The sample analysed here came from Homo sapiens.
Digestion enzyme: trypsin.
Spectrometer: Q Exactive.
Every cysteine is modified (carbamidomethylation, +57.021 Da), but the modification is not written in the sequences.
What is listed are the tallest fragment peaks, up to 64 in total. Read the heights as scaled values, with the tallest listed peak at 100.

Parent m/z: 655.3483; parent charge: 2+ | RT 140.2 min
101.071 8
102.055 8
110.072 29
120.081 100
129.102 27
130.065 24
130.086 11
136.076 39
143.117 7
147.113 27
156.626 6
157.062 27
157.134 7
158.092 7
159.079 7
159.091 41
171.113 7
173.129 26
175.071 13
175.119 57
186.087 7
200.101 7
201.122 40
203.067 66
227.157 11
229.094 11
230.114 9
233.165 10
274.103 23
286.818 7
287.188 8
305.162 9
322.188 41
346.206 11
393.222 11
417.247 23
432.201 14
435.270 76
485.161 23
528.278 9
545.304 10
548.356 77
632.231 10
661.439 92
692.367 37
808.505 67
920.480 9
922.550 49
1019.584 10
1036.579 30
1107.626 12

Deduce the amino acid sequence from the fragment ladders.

Since the precursor at m/z 655.3483 has charge 2+, its neutral mass is 1308.682 Da.

The y ladder begins at 19.018 (water plus a proton) and is read from the C-terminus:
y1 175.119: +156.101 = R
y2 322.188: +147.069 = F
y3 435.270: +113.082 = L/I
y4 548.356: +113.086 = L/I
y5 661.439: +113.083 = L/I
y6 808.505: +147.066 = F
y7 922.550: +114.045 = N
y9 1107.626: +185.076 = a gap that may be A + N, or G + Q (this step gives no order)
Delta (MH+ - last y): 202.06 = a gap that may be A + M, or D + S (this step gives no order)

In the b series, reading runs from the N-terminus and begins at a proton (1.007):
b2 203.067: +202.060 = a gap that may be A + M, or D + S (this step gives no order)
b3 274.103: +71.036 = A

The complement of y 922.550 lies 114.04 from b 274.103: N

The steps fix <202.060>ANNFLLLFR, where a mass stands for residues that they leave open. Mass does not tell L from I, so L stands for either.

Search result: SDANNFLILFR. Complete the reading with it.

- SD: calculated 202.059, observed 202.060
Whole peptide: calculated 1308.683 Da, measured 1308.682.

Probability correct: 0.99
Peak identities: 175.119 (y1) | 322.188 (y2) | 435.270 (y3) | 548.356 (y4) | 661.439 (y5) | 808.505 (y6) | 922.550 (y7) | 1107.626 (y9) | 203.067 (b2) | 274.103 (b3) | 158.092 (y1-NH3) | 305.162 (y2-NH3) | 485.161 (b5-NH3) | 632.231 (b6-NH3) | 175.071 (a2) | 186.087 (AN internal) | 229.094 (NN internal) | 120.081 (imm F)